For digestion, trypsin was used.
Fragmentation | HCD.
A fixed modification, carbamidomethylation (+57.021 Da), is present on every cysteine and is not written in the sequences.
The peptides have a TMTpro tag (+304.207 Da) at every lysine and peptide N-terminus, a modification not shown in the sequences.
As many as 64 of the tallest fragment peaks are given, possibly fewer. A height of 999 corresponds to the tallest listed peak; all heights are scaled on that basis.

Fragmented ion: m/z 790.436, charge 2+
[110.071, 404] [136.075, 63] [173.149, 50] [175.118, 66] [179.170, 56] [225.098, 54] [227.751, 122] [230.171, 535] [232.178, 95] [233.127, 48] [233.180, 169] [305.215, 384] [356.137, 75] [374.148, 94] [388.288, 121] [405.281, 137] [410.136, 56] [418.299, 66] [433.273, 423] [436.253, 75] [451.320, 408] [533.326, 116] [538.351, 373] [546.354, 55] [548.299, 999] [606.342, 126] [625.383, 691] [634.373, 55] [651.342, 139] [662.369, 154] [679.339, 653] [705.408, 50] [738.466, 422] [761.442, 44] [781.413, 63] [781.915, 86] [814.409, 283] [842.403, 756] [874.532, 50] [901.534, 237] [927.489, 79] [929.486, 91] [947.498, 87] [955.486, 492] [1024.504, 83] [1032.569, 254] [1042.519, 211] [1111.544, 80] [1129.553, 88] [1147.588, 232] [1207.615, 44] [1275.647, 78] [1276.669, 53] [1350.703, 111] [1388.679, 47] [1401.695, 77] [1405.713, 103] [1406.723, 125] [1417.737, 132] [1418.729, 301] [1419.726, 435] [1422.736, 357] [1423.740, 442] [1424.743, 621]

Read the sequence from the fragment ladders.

Neutral precursor mass: 1578.857 Da, from m/z 790.436 at charge 2+.

y series from the C-terminal end, starting value H2O + H+ (19.018):
y1 451.320: +432.302 = K(+304.21)
y2 538.351: +87.031 = S
y3 625.383: +87.032 = S
y4 738.466: +113.083 = L/I
y5 901.534: +163.068 = Y
y6 1032.569: +131.035 = M
y7 1147.588: +115.019 = D
How far from the last y ion to MH+? 432.28 = Q with the terminal +304.21

b ladder (N-terminus first), start = proton (1.007):
b1 433.273: +432.266 = Q with the terminal +304.21
b2 548.299: +115.026 = D
b3 679.339: +131.040 = M
b4 842.403: +163.064 = Y
b5 955.486: +113.083 = L/I
b6 1042.519: +87.033 = S
b7 1129.553: +87.034 = S
The whole peptide (MH+ - H2O) lies 432.30 above the last b ion, matching K(+304.21)

The matched peptide is QDMYLSSK, calculated mass 1578.857 Da. The ladders do not distinguish L from I.

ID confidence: high, 99%
What each peak is: 451.32 y1, 538.35 y2, 625.38 y3, 738.47 y4, 901.53 y5, 1032.57 y6, 1147.59 y7, 433.27 b1, 548.30 b2, 679.34 b3, 842.40 b4, 955.49 b5, 1042.52 b6, 1129.55 b7, 1024.50 b6-H2O, 1111.54 b7-H2O, 405.28 a1, 651.34 a3, 814.41 a4, 927.49 a5, 781.92 p-NH3(2+), 410.14 int. DMY, 136.08 immonium Y, 305.22 whole tag